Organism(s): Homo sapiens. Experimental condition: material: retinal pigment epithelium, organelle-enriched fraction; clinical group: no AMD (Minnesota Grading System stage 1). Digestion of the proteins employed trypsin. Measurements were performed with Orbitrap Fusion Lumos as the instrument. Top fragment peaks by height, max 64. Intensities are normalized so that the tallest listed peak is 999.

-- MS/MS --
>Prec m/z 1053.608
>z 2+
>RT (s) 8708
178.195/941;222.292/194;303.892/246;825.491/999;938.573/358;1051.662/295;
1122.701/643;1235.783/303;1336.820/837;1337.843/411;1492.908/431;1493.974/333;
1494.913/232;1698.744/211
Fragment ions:
825.49 → y7
938.57 → y8 +L
1051.66 → y9 +L
1122.70 → y10 +A
1235.78 → y11 +L
1336.82 → y12 +T
1492.91 → y14 +GV
Proposed sequence: NTMGPIGVTLALLPLLQQAR (strong, 90%)
Modifications: none | Chemical formula: C94H164N26O26S | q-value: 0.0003 | Species: Homo sapiens | Neutral mass: 2105.201 Da | Order not fixed by the main ion series: N1-I6, G7-V8, P14-R20